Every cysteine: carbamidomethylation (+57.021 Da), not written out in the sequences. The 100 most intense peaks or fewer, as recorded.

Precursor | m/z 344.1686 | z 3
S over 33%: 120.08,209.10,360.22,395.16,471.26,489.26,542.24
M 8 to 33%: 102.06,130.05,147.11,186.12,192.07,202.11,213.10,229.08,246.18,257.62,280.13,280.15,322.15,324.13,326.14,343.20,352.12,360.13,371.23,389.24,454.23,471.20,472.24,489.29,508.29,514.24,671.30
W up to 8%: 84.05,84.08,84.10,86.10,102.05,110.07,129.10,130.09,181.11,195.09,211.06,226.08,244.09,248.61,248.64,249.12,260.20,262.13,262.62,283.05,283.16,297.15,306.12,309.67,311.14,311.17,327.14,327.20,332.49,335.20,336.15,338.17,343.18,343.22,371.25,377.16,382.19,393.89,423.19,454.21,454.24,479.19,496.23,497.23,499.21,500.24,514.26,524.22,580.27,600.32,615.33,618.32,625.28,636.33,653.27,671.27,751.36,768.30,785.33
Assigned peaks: y1 +K = 147.11 | y2 +V = 246.18 | y3 +N = 360.22 | y4 +E = 489.26 | y5 +F = 636.33 | y6 +D = 751.36 | b2 +AH = 209.10 | b4 +AD = 395.16 | b5 +F = 542.24 | b6 +E = 671.27 | b7 +N = 785.33 | y1-18 = 129.10 | y1-17 = 130.09 | y4-18 = 471.26 | y4-17 = 472.24 | y5-18 = 618.32 | y5-18(2+) = 309.67 | b3-18 = 262.13 | b4-18 = 377.16 | b5-18 = 524.22 | b5-18(2+) = 262.62 | b6-18 = 653.27 | b7-17 = 768.30 | a2 = 181.11 | a5 = 514.24 | p-18(3+) = 338.17 | internal EN-18 = 226.08 | internal EN = 244.09 | internal HADF = 471.20 | H immonium = 110.07 | F immonium = 120.08
Matches:
1) AHADFENVK: 99%
Modified residues: none; Precursor mass error: -3.9 ppm; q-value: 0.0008; Protein match: Protein GrpE (grpE, A0A238GTK1); Position in protein: 62-70; Protein's organism: Helicobacter pylori; Neutral mass: 1029.484 Da

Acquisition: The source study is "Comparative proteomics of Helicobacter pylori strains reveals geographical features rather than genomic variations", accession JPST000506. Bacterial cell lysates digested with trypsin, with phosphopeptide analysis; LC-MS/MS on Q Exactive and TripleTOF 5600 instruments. Conditions of this sample: organism: Helicobacter pylori. The peptides result from digestion with trypsin.